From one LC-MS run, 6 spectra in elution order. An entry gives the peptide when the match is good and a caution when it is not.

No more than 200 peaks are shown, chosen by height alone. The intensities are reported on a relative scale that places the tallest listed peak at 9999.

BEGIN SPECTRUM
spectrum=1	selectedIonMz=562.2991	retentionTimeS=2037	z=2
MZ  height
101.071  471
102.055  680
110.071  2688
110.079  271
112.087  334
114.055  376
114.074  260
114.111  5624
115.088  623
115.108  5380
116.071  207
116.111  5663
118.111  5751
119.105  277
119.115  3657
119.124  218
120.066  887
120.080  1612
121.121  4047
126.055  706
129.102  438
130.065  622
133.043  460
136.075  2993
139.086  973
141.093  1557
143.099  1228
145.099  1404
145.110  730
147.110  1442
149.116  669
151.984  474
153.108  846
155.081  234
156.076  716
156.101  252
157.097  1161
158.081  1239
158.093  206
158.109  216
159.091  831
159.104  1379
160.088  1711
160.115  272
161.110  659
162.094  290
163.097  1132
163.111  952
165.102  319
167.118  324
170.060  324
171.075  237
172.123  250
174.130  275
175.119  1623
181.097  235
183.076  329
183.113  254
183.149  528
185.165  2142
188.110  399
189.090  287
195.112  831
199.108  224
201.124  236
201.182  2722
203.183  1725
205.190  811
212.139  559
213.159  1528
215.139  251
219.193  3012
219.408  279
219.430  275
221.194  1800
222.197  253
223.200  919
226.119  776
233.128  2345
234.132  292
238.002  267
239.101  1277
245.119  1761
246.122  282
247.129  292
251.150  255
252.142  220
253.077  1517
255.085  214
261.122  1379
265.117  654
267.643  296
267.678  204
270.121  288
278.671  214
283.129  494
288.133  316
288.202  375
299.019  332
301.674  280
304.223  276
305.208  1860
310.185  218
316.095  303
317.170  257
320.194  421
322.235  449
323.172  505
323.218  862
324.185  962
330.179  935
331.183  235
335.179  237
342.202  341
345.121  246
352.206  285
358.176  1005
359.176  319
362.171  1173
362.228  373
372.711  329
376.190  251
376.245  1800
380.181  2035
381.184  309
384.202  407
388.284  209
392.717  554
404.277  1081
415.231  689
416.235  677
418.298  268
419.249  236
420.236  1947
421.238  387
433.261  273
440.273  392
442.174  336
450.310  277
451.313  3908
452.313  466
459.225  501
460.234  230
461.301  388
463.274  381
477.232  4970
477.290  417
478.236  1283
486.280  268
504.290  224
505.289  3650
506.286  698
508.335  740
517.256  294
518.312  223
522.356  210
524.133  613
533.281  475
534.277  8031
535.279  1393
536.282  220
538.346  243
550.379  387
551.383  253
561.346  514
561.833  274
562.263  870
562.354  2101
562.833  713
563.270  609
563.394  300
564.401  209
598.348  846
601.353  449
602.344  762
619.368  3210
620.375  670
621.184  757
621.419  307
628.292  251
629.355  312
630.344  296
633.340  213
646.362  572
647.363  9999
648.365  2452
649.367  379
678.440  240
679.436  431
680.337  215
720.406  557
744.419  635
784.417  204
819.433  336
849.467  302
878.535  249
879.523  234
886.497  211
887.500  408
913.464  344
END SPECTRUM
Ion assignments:
647.363,b3
534.277,b2
118.111,reporter ion
116.111,reporter ion
114.111,reporter ion
115.108,reporter ion
477.232,y4
121.121,reporter ion
119.115,reporter ion
619.368,a3
136.075,Imm-Y
648.365,b3 13C
380.181,y3
420.236,b1
535.279,b2 13C
478.236,y4 13C
362.171,y3-H2O
358.176,internal PPY
506.286,a2
102.055,y1-H2O
620.375,a3 13C
265.117,y2-H2O
744.419,b4
459.225,y4-H2O
283.129,y2
421.238,b1 13C
649.367,b3 13C2
359.176,internal PPY 13C
629.355,b3-H2O
381.184,y3 13C
630.344,b3-NH3
517.256,b2-NH3
119.105,reporter ion
536.282,b2 13C2
Likeliest peptide: (+304.21)-DNLPPYT [95%]
Mass error: -2.4 ppm
Specificity: one end was not made by the enzyme

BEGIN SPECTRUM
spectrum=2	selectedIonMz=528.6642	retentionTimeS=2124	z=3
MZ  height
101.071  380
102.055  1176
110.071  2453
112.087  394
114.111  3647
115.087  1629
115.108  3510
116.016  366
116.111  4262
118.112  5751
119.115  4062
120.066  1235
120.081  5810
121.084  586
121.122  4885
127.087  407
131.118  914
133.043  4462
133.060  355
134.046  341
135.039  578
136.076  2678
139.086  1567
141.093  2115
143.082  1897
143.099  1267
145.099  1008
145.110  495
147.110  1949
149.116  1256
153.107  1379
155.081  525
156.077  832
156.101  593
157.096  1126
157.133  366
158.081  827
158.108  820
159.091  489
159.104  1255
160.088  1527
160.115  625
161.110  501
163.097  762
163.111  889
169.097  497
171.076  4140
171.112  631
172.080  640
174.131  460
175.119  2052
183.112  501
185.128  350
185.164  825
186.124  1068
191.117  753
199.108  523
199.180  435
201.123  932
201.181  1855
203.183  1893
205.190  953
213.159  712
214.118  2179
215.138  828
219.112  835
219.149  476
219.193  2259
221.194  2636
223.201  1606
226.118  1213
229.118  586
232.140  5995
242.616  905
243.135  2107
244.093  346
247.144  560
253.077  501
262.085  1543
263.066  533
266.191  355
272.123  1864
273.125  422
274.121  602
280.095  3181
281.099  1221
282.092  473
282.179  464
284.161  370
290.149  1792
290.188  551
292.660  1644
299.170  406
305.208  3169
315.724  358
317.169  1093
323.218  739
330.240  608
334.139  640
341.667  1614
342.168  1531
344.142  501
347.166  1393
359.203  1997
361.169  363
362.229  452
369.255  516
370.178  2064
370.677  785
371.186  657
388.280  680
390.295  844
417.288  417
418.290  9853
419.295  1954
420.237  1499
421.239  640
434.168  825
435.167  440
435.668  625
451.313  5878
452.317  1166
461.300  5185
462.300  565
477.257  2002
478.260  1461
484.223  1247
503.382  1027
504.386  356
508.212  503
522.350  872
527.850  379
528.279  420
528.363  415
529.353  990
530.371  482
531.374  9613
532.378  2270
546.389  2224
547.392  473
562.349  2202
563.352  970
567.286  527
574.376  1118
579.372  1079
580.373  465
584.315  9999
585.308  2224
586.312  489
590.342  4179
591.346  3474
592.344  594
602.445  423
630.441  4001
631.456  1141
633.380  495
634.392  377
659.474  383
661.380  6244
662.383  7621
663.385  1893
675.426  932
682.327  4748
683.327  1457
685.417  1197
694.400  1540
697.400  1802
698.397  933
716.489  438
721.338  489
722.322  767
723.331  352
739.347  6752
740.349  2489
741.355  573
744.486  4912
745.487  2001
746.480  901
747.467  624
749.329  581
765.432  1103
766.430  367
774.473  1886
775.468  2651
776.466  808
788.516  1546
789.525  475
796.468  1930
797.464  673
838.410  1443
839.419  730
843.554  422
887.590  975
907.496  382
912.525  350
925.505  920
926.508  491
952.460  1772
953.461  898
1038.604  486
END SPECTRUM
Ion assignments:
584.315,y5
118.112,reporter ion
121.122,reporter ion
116.111,reporter ion
119.115,reporter ion
114.111,reporter ion
115.108,reporter ion
546.389,b2
175.119,y1
359.203,y3
796.468,y7
697.400,y6
292.660,y5^2
788.516,b4
102.055,Imm-E
887.590,b5
698.397,y6 13C
925.505,y8
797.464,y7 13C
330.240,b3^2
567.286,y5-NH3
926.508,y8 13C
1038.604,y9
789.525,b4 13C
547.392,b2 13C
112.087,Imm-R-NH3
659.474,b3
907.496,y8-H2O
101.071,Imm-Q
Likeliest peptide: IK(+304.21)LEVIPQPSR [85%]
Mass error: -0.4 ppm
Species: Penaeus vannamei

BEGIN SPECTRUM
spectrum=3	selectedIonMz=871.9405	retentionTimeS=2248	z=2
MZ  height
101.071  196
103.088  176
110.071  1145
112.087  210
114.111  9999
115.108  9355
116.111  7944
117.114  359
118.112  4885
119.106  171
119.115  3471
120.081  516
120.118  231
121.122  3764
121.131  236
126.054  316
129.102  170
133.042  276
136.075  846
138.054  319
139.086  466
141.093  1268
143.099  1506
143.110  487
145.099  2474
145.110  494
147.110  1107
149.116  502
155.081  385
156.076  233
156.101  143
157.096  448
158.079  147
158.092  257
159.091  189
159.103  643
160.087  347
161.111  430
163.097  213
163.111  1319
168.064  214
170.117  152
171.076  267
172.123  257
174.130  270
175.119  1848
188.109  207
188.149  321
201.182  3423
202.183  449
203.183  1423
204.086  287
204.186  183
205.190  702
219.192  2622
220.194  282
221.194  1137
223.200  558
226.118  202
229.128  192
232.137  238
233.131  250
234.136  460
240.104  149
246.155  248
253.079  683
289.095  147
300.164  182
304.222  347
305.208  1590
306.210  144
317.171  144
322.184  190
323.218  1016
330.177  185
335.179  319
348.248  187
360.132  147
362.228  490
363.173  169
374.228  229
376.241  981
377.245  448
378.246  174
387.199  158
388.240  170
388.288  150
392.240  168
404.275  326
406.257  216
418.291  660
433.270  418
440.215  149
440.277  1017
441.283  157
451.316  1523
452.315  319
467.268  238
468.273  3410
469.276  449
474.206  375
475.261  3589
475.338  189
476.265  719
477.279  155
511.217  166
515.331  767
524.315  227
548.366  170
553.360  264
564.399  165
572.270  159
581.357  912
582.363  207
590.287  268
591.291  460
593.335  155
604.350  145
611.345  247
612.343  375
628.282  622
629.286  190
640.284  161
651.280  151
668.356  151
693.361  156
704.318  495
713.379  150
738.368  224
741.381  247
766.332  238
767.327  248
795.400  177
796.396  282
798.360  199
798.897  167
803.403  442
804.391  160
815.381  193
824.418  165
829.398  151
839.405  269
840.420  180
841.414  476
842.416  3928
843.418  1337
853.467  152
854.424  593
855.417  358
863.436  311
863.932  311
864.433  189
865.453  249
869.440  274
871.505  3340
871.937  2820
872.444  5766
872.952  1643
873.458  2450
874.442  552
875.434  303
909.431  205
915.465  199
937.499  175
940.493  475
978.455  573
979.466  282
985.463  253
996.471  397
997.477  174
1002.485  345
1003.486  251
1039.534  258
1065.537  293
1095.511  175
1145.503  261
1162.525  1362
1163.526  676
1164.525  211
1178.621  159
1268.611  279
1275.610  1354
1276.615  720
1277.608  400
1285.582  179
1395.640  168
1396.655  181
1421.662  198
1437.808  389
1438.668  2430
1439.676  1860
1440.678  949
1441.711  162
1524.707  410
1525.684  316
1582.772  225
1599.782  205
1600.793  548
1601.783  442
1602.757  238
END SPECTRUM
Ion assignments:
114.111,reporter ion
115.108,reporter ion
116.111,reporter ion
872.444,precursor^2 13C
118.112,reporter ion
121.122,reporter ion
475.261,y5
119.115,reporter ion
468.273,b1
871.937,precursor^2
873.458,precursor^2 13C3
175.119,y1
872.952,precursor^2 13C2
1162.525,y11
1275.610,y12
440.277,a1
581.357,b2
136.075,Imm-Y
1276.615,y12 13C
476.265,y5 13C
1163.526,y11 13C
874.442,y9
704.318,y7
940.493,b5
469.276,b1 13C
803.403,y8
117.114,reporter ion
1002.485,y10
863.932,precursor-NH3^2 13C
863.436,precursor-NH3^2
1268.611,b8
133.042,Imm-C(cam)
869.440,b4
590.287,y6
553.360,a2
1145.503,y11-NH3
1039.534,b6
158.092,y1-NH3
985.463,y10-NH3
1003.486,y10 13C
246.155,y2
741.381,b3
120.118,reporter ion
1164.525,y11 13C2
112.087,Imm-R-NH3
582.363,b2 13C
101.071,Imm-Q
229.128,y2-NH3
864.433,precursor-NH3^2 13C2
330.177,y3-NH3
1396.655,b10
119.106,reporter ion
572.270,y6-H2O
387.199,y4-NH3
441.283,a1 13C
713.379,a3
360.132,internal C(+57.02)QA
Likeliest peptide: (+304.21)-YIC(+57.02)QAVNN(+0.98)AGTAR [99%]
Mass error: -3.4 ppm
Species: Penaeus vannamei

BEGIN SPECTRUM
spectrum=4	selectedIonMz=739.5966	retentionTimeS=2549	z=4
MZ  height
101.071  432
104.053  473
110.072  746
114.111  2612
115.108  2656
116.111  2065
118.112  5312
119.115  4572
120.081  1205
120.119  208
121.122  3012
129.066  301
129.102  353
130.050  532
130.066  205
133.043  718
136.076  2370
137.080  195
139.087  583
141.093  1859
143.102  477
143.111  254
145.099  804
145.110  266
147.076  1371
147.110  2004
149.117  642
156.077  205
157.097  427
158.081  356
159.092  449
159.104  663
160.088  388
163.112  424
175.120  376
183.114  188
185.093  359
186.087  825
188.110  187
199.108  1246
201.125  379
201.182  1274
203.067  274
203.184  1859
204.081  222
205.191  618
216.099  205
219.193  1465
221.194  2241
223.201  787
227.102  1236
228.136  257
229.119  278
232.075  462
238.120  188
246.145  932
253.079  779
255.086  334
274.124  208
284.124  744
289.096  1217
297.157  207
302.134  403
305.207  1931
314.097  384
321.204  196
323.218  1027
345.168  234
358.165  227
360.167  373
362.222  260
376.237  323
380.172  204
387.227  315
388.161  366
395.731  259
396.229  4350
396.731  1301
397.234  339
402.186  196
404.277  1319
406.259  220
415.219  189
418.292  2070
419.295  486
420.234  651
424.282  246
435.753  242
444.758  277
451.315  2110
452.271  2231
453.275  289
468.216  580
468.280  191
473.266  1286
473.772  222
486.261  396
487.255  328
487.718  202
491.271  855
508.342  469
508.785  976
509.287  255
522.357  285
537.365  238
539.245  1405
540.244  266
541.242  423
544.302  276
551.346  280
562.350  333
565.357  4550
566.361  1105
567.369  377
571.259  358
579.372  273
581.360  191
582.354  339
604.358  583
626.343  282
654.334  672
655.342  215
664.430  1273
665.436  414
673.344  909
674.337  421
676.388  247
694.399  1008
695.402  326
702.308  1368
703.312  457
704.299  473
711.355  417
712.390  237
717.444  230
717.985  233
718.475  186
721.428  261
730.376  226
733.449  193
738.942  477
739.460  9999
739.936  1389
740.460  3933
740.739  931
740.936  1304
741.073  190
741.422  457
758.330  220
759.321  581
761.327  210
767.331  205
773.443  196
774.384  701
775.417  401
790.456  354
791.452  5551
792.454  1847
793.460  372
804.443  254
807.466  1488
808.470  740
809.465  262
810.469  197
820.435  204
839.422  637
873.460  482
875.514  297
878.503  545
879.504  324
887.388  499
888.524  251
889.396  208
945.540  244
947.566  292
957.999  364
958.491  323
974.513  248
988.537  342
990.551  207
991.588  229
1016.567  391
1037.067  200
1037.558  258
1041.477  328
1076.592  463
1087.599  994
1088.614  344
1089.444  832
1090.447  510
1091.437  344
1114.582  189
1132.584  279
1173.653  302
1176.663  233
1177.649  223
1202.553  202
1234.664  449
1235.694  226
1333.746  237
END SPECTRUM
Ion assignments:
791.452,y5
118.112,reporter ion
119.115,reporter ion
565.357,y3
396.229,y5^2
121.122,reporter ion
115.108,reporter ion
114.111,reporter ion
136.076,Imm-Y
451.315,y1
116.111,reporter ion
792.454,y5 13C
396.731,y5^2 13C
473.266,b2-H2O
289.096,internal C(+57.02)AG
566.361,y3 13C
694.399,y4
491.271,b2
284.124,internal PEG
133.043,Imm-C(cam)
654.334,b3
420.234,b1
104.053,Imm-M
101.071,Imm-Q
711.355,b4
567.369,y3 13C2
793.460,y5 13C2
397.234,y5^2 13C2
695.402,y4 13C
387.227,y5-H2O^2
626.343,a3
676.388,y4-H2O
655.342,b3 13C
120.119,reporter ion
773.443,y5-H2O
137.080,Imm-Y 13C
Likeliest peptide: (+304.21)-DAYGQNDIDDSMIC(+57.02)AGMPEGGK(+304.21) picked at isotope +3 [75%]; or (+304.21)-DAYGQN(+0.98)DIDDSMIC(+57.02)AGMPEGGK(+304.21) picked at isotope +2 [10%]
The 1 Da shift has two readings: isotope or deamidation.
Species: Penaeus vannamei

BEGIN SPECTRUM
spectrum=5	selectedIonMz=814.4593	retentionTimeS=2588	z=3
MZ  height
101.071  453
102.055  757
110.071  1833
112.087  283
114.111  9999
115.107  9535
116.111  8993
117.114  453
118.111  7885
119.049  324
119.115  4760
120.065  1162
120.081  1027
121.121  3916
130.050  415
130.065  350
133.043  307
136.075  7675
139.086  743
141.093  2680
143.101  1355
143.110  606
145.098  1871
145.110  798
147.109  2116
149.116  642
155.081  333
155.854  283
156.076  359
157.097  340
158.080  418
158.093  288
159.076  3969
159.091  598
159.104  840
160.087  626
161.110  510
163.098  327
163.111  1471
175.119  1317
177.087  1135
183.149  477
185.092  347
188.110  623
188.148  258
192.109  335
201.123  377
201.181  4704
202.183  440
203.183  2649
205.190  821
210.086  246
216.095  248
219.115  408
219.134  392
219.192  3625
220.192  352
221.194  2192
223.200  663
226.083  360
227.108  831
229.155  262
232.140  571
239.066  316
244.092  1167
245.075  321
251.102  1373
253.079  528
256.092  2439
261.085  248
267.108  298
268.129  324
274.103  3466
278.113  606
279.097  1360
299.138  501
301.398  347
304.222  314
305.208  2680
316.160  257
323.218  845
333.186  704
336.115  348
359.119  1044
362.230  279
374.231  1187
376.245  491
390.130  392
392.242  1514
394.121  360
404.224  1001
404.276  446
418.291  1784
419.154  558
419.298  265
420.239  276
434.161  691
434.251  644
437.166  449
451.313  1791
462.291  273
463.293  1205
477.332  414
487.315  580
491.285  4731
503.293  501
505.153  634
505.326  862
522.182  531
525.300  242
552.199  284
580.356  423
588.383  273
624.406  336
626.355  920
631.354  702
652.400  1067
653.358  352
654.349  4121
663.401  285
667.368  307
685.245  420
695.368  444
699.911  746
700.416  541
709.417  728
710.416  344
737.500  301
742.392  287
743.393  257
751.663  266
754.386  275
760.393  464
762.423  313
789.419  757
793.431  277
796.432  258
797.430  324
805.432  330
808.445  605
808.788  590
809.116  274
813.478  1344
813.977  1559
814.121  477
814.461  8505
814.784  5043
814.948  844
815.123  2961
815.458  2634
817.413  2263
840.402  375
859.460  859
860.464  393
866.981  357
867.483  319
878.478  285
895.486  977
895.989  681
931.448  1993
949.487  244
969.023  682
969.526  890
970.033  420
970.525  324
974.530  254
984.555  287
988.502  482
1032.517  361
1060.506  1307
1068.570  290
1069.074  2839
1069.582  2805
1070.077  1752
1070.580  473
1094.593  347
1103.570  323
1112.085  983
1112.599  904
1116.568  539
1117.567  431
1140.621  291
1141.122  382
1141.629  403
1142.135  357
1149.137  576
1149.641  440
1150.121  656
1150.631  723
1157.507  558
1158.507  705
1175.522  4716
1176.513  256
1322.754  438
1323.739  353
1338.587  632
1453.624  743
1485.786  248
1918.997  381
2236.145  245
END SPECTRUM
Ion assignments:
114.111,reporter ion
115.107,reporter ion
116.111,reporter ion
814.461,precursor^3
118.111,reporter ion
119.115,reporter ion
121.121,reporter ion
392.242,b1
175.119,y1
652.400,b3
404.224,y4
895.486,y14^2
969.526,y15^2 13C
505.326,b2
859.460,y8
102.055,Imm-E
709.417,b4
333.186,y3
631.354,y6
969.023,y15^2
895.989,y14^2 13C
808.445,precursor-H2O^3
487.315,b2-H2O
232.140,y2
1116.568,y10
503.293,y5
988.502,y9
760.393,y7
101.071,Imm-Q
117.114,reporter ion
1117.567,y10 13C
970.033,y15^2 13C2
477.332,a2
860.464,y8 13C
866.981,y13^2
710.416,b4 13C
624.406,a3
867.483,y13^2 13C
158.093,y1-NH3
663.401,b7^2
112.087,Imm-R-NH3
316.160,y3-NH3
Likeliest peptide: (+304.21)-SIFGPSK(+304.21)QEVEQVATGR [90%]
Mass error: +1.0 ppm
Species: Penaeus vannamei
Specificity: one end was not made by the enzyme

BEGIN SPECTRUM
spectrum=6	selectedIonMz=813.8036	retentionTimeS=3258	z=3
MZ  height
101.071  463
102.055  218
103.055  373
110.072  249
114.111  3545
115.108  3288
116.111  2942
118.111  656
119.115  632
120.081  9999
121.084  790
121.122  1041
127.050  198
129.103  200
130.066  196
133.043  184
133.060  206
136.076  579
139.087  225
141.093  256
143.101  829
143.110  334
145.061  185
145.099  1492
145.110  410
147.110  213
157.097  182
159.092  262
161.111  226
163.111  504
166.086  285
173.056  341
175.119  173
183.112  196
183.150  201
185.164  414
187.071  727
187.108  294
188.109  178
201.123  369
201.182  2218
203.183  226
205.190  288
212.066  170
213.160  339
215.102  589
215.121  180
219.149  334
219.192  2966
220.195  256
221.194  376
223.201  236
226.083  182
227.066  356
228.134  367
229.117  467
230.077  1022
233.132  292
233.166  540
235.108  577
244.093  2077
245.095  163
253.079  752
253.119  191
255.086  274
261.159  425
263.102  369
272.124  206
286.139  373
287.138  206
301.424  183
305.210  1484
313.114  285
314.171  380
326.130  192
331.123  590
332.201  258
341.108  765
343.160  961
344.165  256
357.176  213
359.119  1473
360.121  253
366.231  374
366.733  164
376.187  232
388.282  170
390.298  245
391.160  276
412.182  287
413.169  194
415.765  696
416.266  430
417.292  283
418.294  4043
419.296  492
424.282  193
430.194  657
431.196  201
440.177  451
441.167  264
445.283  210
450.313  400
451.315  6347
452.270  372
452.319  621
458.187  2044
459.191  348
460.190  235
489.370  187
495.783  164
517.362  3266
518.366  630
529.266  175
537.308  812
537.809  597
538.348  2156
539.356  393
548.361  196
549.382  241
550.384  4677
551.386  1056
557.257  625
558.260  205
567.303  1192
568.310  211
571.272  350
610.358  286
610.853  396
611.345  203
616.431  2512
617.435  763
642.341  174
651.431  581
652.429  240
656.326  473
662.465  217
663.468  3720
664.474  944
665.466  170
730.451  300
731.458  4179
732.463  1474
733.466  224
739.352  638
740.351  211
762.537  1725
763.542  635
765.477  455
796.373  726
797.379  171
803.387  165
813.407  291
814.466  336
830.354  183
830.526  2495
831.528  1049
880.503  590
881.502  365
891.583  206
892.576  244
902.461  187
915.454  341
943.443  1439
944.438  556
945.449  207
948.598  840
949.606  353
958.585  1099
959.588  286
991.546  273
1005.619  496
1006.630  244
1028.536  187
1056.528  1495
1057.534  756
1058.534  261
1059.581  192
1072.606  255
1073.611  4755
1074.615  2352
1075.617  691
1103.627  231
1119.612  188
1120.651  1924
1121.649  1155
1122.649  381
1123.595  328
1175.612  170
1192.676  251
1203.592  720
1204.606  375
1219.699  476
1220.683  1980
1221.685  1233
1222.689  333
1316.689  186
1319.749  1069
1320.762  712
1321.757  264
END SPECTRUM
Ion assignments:
451.315,y1
1073.611,b7
550.384,y2
731.458,b4
418.294,b1
663.468,y3
114.111,reporter ion
115.108,reporter ion
517.362,b2
116.111,reporter ion
616.431,b3
830.526,b5
1074.615,b7 13C
244.093,internal QD
458.187,internal DVQD
1220.683,b8
1120.651,y8
762.537,y4
305.210,whole tag
732.463,b4 13C
359.119,internal N(+0.98)GGE
1221.685,b8 13C
1121.649,y8 13C
958.585,b6
1319.749,b9
551.386,y2 13C
831.528,b5 13C
121.122,reporter ion
230.077,internal N(+0.98)GG
343.160,internal DVQ
664.474,y3 13C
948.598,y6
617.435,b3 13C
187.071,internal GE
1320.762,b9 13C
1075.617,b7 13C2
118.111,reporter ion
763.542,y4 13C
119.115,reporter ion
518.366,b2 13C
452.319,y1 13C
215.102,internal VD
235.108,internal DF-CO
1005.619,y7
419.296,b1 13C
229.117,internal EV
101.071,Imm-Q
185.164,internal VI-CO
1122.649,y8 13C2
314.171,internal VVD
286.139,internal GEV
201.123,internal EV-CO
263.102,internal DF
228.134,internal VQ
949.606,y6 13C
459.191,internal DVQD 13C
173.056,internal N(+0.98)G
213.160,internal VI
1222.689,b8 13C2
187.108,internal VD-CO
610.358,y9^2
959.588,b6 13C
391.160,internal QDF
1321.757,b9 13C2
344.165,internal DVQ 13C
360.121,internal N(+0.98)GGE 13C
1192.676,a8
390.298,a1
1006.630,y7 13C
1103.627,y8-NH3
733.466,b4 13C2
102.055,Imm-E
891.583,y5
272.124,internal VN(+0.98)G
489.370,a2
145.061,internal N(+0.98)G-CO
245.095,internal QD 13C
Likeliest peptide: (+304.21)-IVVDVQDFVN(+0.98)GGEVIVK(+304.21) [90%]
Mass error: +0.3 ppm
Species: Penaeus vannamei

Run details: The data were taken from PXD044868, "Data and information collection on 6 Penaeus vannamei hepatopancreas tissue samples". Sampled organism(s): Penaeus vannamei. The sample: material: hepatopancreas; treatment: white spot syndrome virus infection; time: 12 h post infection. Enzyme: trypsin. Instrument used: Q Exactive HF.